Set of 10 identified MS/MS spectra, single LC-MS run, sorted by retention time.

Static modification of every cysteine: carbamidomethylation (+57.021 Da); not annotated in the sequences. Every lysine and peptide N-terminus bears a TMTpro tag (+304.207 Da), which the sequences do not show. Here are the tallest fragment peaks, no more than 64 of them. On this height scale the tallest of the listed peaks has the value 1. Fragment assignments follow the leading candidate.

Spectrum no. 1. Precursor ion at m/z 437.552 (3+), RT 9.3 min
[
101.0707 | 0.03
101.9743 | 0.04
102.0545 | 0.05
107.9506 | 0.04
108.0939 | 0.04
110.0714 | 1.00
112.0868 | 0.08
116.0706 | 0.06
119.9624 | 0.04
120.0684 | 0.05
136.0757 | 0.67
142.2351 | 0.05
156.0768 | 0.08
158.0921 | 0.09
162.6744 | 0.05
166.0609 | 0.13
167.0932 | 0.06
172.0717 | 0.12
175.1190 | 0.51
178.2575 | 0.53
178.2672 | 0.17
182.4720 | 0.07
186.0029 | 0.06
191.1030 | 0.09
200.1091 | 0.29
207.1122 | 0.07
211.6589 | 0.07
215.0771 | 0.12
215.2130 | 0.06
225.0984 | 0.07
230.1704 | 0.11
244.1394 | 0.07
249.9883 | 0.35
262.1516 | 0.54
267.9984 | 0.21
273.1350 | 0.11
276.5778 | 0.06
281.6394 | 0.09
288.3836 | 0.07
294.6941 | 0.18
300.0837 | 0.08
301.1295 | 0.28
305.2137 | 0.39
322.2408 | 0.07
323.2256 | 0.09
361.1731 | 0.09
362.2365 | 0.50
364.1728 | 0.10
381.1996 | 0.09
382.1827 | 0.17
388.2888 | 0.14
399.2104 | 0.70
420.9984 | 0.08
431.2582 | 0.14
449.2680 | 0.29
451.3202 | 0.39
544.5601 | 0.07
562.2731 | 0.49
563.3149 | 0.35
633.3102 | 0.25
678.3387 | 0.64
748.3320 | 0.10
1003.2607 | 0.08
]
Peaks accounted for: 175.12 y1 +R | 262.15 y2 +S | 399.21 y3 +H | 200.11 y3²⁺ | 562.27 y4 +Y | 281.64 y4²⁺ | 633.31 y5 +A | 748.33 y6 +D | 362.24 b1 +G | 449.27 b2 +S | 563.31 b3 +N | 678.34 b4 +D | 158.09 y1-NH3 | 244.14 y2-H2O | 381.20 y3-H2O | 382.18 y3-NH3 | 191.10 y3-H2O²⁺ | 431.26 b2-H2O | 225.10 internal HS | 273.14 internal YH-CO | 301.13 internal YH | 110.07 imm(H) | 112.09 imm(R-NH3) | 136.08 imm(Y) | 305.21 intact tag
Candidates:
1. GSNDAYHSR: near certain
Modified residues: only the fixed ones; Explained intensity: 66%; Neutral mass: 1309.634 Da; Residues whose order the peaks leave open: none

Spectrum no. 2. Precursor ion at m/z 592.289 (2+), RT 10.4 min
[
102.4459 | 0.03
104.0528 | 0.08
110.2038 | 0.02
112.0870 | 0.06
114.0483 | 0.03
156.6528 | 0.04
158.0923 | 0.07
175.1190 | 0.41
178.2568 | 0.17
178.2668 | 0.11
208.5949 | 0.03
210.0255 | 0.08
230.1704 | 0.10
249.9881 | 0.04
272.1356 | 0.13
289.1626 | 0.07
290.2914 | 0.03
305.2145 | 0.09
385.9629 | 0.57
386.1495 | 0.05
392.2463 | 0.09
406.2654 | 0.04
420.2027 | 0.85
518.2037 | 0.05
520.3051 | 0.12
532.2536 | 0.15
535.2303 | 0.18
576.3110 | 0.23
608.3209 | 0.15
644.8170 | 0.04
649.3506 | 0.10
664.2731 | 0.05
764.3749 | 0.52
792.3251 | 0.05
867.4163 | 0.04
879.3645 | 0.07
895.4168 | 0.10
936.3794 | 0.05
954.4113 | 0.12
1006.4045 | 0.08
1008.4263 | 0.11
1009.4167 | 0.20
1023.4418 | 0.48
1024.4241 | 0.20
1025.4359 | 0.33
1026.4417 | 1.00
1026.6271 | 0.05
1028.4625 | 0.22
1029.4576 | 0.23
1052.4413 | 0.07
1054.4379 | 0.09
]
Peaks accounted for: 175.12 y1 +R | 289.16 y2 +N | 420.20 y3 +M | 535.23 y4 +D | 664.27 y5 +E | 792.33 y6 +Q | 392.25 b1 +S | 520.31 b2 +Q | 649.35 b3 +E | 764.37 b4 +D | 895.42 b5 +M | 158.09 y1-NH3 | 272.14 y2-NH3 | 518.20 y4-NH3 | 867.42 a5 | 104.05 imm(M) | 112.09 imm(R-NH3) | 305.21 intact tag
Candidates:
1. SQEDMNR: near certain
Modified residues: only the fixed ones; Explained intensity: 37%; Neutral mass: 1182.563 Da; Residues whose order the peaks leave open: none

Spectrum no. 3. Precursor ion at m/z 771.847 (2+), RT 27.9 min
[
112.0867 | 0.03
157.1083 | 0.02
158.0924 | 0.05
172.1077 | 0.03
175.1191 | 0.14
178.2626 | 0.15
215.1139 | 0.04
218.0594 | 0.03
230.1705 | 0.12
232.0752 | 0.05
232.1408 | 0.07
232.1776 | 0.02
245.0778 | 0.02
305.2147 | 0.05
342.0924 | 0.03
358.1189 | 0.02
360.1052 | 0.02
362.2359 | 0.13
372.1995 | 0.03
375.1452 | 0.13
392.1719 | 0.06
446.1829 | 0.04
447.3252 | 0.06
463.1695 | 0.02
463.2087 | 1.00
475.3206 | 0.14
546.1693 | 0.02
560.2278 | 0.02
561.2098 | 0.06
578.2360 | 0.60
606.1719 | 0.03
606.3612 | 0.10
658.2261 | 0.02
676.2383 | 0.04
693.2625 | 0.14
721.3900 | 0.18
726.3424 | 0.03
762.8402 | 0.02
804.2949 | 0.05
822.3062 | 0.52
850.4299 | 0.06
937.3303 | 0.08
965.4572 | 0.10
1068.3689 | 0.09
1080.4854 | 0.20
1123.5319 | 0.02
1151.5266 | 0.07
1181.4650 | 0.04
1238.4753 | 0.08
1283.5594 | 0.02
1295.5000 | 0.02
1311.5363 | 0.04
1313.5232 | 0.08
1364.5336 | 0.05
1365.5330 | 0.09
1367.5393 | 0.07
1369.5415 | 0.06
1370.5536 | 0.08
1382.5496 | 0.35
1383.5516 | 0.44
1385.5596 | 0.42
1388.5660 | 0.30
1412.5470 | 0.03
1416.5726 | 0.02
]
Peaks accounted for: 175.12 y1 +R | 232.14 y2 +G | 392.17 y3 +C | 463.21 y4 +A | 578.24 y5 +D | 693.26 y6 +D | 822.31 y7 +E | 937.33 y8 +D | 1068.37 y9 +M | 1181.47 y10 +I | 362.24 b1 +G | 475.32 b2 +I | 606.36 b3 +M | 721.39 b4 +D | 850.43 b5 +E | 965.46 b6 +D | 1080.49 b7 +D | 1151.53 b8 +A | 157.11 y1-H2O | 158.09 y1-NH3 | 215.11 y2-NH3 | 375.15 y3-NH3 | 446.18 y4-NH3 | 560.23 y5-H2O | 561.21 y5-NH3 | 676.24 y6-NH3 | 804.29 y7-H2O | 447.33 a2 | 1123.53 a8 | 762.84 precursor-H2O²⁺ | 218.06 internal CG | 232.08 internal AC | 245.08 internal DE | 342.09 internal DED-H2O | 360.11 internal DED | 112.09 imm(R-NH3) | 305.21 intact tag
Candidates:
1. GIMDEDDACGR: near certain
Modified residues: only the fixed ones; Explained intensity: 63%; Neutral mass: 1541.679 Da; Residues whose order the peaks leave open: none

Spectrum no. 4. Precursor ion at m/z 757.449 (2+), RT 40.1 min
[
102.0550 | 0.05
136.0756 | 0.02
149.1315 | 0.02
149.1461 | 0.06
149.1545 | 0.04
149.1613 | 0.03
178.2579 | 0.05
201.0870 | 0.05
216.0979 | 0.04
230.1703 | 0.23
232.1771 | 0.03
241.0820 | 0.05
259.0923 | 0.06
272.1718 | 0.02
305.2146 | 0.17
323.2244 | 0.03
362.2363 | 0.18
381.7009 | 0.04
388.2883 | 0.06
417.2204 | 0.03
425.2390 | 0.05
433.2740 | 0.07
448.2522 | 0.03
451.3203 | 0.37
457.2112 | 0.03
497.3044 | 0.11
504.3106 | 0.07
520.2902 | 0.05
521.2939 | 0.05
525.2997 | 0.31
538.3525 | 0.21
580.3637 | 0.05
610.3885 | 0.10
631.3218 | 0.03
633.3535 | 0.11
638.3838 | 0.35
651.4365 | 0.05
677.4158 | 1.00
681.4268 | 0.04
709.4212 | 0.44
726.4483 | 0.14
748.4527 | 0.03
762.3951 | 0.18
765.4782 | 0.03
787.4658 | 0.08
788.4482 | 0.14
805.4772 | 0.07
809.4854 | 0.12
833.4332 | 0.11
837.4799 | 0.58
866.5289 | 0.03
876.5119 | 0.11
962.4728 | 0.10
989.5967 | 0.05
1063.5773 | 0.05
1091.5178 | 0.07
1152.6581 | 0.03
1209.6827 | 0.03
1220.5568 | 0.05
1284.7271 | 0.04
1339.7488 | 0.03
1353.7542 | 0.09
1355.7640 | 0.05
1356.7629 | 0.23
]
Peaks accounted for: 451.32 y1 +K | 580.36 y2 +E | 677.42 y3 +P | 805.48 y4 +Q | 876.51 y5 +A | 989.60 y6 +L | 1152.66 y7 +Y | 362.24 b1 +G | 525.30 b2 +Y | 638.38 b3 +L | 709.42 b4 +A | 837.48 b5 +Q | 1063.58 b7 +PE | 787.47 y4-H2O | 788.45 y4-NH3 | 497.30 a2 | 610.39 a3 | 681.43 a4 | 809.49 a5 | 102.06 imm(E) | 136.08 imm(Y) | 305.21 intact tag
Candidates:
1. GYLAQPEK: near certain
Modified residues: only the fixed ones; Explained intensity: 61%; Neutral mass: 1512.883 Da; Residues whose order the peaks leave open: none

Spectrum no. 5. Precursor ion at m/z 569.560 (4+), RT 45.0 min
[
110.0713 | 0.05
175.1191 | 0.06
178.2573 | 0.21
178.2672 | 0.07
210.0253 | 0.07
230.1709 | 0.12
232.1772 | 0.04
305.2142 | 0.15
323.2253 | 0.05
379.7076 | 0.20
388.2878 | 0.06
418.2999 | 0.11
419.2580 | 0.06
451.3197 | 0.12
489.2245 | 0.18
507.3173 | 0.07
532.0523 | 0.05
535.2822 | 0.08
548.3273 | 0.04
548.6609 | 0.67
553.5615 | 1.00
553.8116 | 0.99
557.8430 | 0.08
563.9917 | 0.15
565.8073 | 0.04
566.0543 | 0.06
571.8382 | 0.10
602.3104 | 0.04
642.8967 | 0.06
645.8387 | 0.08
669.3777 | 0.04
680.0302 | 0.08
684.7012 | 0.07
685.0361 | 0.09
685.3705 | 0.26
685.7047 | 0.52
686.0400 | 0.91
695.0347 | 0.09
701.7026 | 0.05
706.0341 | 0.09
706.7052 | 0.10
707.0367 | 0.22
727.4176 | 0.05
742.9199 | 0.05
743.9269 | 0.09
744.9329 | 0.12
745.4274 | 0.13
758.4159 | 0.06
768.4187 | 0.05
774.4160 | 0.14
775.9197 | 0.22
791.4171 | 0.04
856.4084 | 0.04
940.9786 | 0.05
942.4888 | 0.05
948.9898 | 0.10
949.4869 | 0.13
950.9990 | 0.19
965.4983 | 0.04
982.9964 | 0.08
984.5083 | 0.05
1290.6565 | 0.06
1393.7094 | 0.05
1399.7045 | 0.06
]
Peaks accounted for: 175.12 y1 +R | 489.22 y4 +PCG | 602.31 y5 +I | 758.42 y6 +R | 379.71 y6²⁺ | 507.32 b3²⁺ +FEK | 571.84 b4²⁺ +E | 856.41 y7-NH3 | 553.56 precursor-CH4SO⁴⁺ | 305.21 intact tag | 553.81 precursor-CH4SO⁴⁺ iso1
Candidates:
1. FEKEM[+15.9949]IDRIPCGR: very likely
Modified residues: oxidation on M5; Explained intensity: 31%; Neutral mass: 2274.211 Da; Residues whose order the peaks leave open: F1-K3, M5-D7, P10-G12

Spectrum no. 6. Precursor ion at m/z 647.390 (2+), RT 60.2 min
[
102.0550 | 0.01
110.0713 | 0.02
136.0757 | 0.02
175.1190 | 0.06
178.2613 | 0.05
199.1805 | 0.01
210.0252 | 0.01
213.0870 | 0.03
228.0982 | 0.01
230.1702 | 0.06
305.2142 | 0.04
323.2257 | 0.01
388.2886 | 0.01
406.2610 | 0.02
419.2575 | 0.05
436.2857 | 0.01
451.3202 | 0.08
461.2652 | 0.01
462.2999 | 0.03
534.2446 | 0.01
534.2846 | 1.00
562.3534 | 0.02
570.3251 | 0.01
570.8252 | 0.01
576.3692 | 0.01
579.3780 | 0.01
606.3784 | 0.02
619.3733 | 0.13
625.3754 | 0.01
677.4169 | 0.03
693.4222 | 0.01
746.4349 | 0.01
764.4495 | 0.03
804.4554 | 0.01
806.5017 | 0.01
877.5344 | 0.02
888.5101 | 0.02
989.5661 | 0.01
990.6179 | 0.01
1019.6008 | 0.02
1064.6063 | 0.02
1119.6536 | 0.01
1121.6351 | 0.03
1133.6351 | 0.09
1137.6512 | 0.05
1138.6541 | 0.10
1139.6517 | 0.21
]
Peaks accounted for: 175.12 y1 +R | 888.51 y8 | 406.26 b1 +T | 606.38 b3 +TV | 677.42 b4 +A | 764.45 b5 +S | 877.53 b6 +L | 990.62 b7 +L | 1119.65 b8 +E | 746.43 b5-H2O | 102.06 imm(E) | 305.21 intact tag
Candidates:
1. TTVASLLER: very likely
Modified residues: only the fixed ones; Explained intensity: 11%; Neutral mass: 1292.765 Da; Residues whose order the peaks leave open: T2-V3

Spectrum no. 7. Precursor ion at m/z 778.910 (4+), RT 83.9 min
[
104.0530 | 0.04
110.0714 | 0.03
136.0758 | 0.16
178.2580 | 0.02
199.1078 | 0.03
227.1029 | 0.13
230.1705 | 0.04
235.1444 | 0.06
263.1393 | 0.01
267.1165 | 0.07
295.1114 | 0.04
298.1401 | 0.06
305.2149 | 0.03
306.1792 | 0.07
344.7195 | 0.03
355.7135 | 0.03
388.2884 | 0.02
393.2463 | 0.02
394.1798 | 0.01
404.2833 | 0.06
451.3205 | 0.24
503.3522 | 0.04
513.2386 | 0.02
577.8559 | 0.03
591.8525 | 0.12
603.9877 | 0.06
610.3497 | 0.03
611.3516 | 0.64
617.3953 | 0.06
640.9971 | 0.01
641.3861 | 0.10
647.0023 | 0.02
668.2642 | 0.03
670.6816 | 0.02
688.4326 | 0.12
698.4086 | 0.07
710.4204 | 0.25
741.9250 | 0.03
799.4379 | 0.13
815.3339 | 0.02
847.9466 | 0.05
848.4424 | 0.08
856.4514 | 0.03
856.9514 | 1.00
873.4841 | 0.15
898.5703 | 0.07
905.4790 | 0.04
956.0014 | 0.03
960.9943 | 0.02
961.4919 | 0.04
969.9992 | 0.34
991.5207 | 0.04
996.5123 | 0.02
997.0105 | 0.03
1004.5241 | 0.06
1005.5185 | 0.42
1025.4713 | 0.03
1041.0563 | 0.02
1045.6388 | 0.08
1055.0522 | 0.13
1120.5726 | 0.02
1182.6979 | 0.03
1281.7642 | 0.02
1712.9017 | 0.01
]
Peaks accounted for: 451.32 y1 +K | 611.35 y2 +C | 306.18 y2²⁺ | 710.42 y3 +V | 355.71 y3²⁺ | 873.48 y4 +Y | 1004.52 y5 +M | 404.28 b1 +V | 503.35 b2 +V | 617.40 b3 +N | 688.43 b4 +A | 898.57 b6 +PI | 1045.64 b7 +F | 1182.70 b8 +H | 591.85 b8²⁺ | 1281.76 b9 +V | 641.39 b9²⁺ | 698.41 b10²⁺ +N | 741.93 b11²⁺ +S | 799.44 b12²⁺ +D | 1712.90 b13 +D | 856.95 b13²⁺ | 905.48 b14²⁺ +P | 970.00 b15²⁺ +E | 1005.52 b16²⁺ +A | 1055.05 b17²⁺ +V | 1120.57 b18²⁺ +M | 856.45 y4-NH3 | 847.95 b13-H2O²⁺ | 848.44 b13-NH3²⁺ | 960.99 b15-H2O²⁺ | 961.49 b15-NH3²⁺ | 996.51 b16-H2O²⁺ | 997.01 b16-NH3²⁺ | 199.11 internal PE-CO | 227.10 internal PE | 235.14 internal YV-CO | 263.14 internal YV | 267.12 internal MY-CO | 295.11 internal MY | 298.14 internal PEA | 394.18 internal VMY | 104.05 imm(M) | 110.07 imm(H) | 136.08 imm(Y) | 305.21 intact tag
Candidates:
1. VVNAPIFHVNSDDPEAVMYVCK: near certain
Modified residues: only the fixed ones; Explained intensity: 92%; Neutral mass: 3111.611 Da; Residues whose order the peaks leave open: P5-I6

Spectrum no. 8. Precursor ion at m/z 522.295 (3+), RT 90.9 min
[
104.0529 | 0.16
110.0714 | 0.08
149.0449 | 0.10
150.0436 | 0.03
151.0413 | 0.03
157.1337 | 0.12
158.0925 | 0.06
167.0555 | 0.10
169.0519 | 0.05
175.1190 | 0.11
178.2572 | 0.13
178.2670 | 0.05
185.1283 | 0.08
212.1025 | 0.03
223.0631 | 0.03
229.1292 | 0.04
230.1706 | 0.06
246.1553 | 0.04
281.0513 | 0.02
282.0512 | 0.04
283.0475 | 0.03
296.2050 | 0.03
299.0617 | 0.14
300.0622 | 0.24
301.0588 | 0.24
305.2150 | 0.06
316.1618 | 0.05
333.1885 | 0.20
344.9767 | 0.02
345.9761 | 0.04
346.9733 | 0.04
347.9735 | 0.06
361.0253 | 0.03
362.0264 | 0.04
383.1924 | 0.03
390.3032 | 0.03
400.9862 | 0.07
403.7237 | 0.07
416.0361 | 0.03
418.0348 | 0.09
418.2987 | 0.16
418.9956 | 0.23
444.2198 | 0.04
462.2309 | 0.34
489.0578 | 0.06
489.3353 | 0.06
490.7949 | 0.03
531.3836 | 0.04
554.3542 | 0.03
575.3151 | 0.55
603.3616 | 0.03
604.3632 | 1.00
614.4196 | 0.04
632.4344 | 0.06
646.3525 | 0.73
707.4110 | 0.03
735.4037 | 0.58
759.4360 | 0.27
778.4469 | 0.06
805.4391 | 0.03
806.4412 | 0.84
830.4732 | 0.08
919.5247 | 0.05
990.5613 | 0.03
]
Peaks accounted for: 175.12 y1 +R | 246.16 y2 +A | 333.19 y3 +S | 462.23 y4 +E | 575.32 y5 +L | 646.35 y6 +A | 759.44 y7 +L | 830.47 y8 +A | 418.30 b1 +L | 489.34 b2 +A | 604.36 b3 +D | 735.40 b4 +M | 806.44 b5 +A | 919.52 b6 +L | 990.56 b7 +A | 158.09 y1-NH3 | 229.13 y2-NH3 | 316.16 y3-NH3 | 444.22 y4-H2O | 390.30 a1 | 707.41 a4 | 778.45 a5 | 157.13 internal AL-CO | 185.13 internal AL | 104.05 imm(M) | 305.22 intact tag
Candidates:
1. LADMALALESAR: near certain
Modified residues: only the fixed ones; Explained intensity: 70%; Neutral mass: 1563.863 Da; Residues whose order the peaks leave open: none

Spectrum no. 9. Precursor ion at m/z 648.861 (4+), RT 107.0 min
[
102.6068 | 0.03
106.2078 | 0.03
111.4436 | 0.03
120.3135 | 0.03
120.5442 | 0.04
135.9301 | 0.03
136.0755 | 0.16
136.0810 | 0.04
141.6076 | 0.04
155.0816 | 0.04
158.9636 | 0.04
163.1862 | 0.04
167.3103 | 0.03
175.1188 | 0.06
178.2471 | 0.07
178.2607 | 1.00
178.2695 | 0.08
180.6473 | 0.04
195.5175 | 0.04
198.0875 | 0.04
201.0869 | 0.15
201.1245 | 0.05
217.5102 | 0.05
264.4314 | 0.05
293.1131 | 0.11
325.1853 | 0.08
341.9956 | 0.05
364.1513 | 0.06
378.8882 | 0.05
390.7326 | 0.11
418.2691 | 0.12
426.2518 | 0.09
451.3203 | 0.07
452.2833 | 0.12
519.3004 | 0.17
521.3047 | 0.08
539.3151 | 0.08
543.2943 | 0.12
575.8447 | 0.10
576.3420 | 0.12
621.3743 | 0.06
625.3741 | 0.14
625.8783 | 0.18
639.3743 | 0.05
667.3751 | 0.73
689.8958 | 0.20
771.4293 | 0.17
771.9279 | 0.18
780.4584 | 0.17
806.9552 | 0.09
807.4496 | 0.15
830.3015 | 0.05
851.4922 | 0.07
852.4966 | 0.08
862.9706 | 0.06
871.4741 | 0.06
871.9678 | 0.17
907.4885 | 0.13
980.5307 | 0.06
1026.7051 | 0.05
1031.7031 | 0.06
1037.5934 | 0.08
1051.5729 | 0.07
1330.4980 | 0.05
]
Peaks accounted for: 175.12 y1 +R | 418.27 y4²⁺ +EVK | 1037.59 y6 +SD | 519.30 y6²⁺ | 575.84 y7²⁺ +L | 625.37 y8²⁺ +V | 689.90 y9²⁺ +E | 771.43 y10²⁺ +Y | 806.96 y11²⁺ +A | 871.47 y12²⁺ +E | 452.28 b1 +F | 539.32 b2 +S | 667.38 b3 +Q | 780.46 b4 +L | 851.49 b5 +A | 980.53 b6 +E | 1051.57 b7 +A | 521.30 b2-H2O | 639.37 a3 | 201.09 internal AE | 201.12 internal LS | 293.11 internal YE | 364.15 internal EAY | 136.08 imm(Y) | 576.34 y7²⁺ iso1 | 625.88 y8²⁺ iso1 | 771.93 y10²⁺ iso1 | 807.45 y11²⁺ iso1
Candidates:
1. FSQLAEAYEVLSDEVKR: near certain
Modified residues: only the fixed ones; Explained intensity: 55%; Neutral mass: 2591.415 Da; Residues whose order the peaks leave open: S12-D13, E14-K16

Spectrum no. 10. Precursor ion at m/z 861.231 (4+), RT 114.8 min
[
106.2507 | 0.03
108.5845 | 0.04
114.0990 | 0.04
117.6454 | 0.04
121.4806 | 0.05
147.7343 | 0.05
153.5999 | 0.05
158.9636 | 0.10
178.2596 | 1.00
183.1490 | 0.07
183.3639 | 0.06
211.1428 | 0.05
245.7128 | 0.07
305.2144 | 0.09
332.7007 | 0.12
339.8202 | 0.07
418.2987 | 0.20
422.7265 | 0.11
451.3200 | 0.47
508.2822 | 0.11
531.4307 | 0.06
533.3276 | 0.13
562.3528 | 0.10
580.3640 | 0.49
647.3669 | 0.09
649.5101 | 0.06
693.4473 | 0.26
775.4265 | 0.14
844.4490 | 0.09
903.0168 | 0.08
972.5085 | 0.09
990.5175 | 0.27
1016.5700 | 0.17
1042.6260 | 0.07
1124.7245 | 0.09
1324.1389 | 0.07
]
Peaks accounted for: 451.32 y1 +K | 580.36 y2 +E | 693.45 y3 +L | 418.30 b1 +I | 533.33 b2 +D | 647.37 b3 +N | 775.43 b4 +Q | 990.52 b6 +SQ | 1016.57 b13²⁺ | 562.35 y2-H2O | 844.45 b5-H2O | 972.51 b6-H2O | 183.15 internal PL-CO | 211.14 internal PL | 305.21 intact tag
Candidates:
1. IDNQSQPLGNKVEMEIVNMLEK: very likely
Modified residues: only the fixed ones; Explained intensity: 53%; Neutral mass: 3440.895 Da; Residues whose order the peaks leave open: S5-Q6, P7-E13, M14-M19

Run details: Taxon: Mus musculus. The sample: material: heart. Peptides were generated by digestion with trypsin. For these measurements the instrument was Orbitrap Fusion Lumos and fragmentation was done by HCD.